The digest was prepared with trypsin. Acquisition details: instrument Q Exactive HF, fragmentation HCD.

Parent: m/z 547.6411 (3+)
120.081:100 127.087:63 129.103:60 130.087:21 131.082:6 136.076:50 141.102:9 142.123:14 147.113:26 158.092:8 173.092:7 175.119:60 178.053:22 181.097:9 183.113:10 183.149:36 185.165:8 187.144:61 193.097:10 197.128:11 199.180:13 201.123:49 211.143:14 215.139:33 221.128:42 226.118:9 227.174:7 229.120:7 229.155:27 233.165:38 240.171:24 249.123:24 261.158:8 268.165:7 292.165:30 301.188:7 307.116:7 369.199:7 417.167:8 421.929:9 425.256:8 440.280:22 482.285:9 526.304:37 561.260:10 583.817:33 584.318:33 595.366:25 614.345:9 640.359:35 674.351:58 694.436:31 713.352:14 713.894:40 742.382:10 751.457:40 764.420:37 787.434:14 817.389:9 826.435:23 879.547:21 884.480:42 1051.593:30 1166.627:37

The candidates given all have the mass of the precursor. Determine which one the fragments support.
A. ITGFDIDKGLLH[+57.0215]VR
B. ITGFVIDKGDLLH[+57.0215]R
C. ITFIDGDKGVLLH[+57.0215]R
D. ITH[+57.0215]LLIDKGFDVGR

Answer: C

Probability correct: 90%
Matched peaks: 120.081 -> immonium F | 158.092 -> y1-17 | 175.119 -> y1 | 187.144 -> a2 | 197.128 -> b2-18 | 199.180 -> LL-28 internal | 201.123 -> ID-28 internal | 215.139 -> b2 | 221.128 -> TF-28 internal | 227.174 -> LL internal | 229.120 -> ID internal | 233.165 -> FI-28 internal | 249.123 -> TF internal | 261.158 -> FI internal | 369.199 -> y2 | 440.280 -> y7^2 | 482.285 -> y3 | 526.304 -> y9^2 | 583.817 -> y10^2 | 584.318 -> y10^2 M+1 | 595.366 -> y4 | 640.359 -> y11^2 | 694.436 -> y5 | 713.894 -> y12^2 | 751.457 -> y6 | 764.420 -> y13^2 | 879.547 -> y7 | 1051.593 -> y9 | 1166.627 -> y10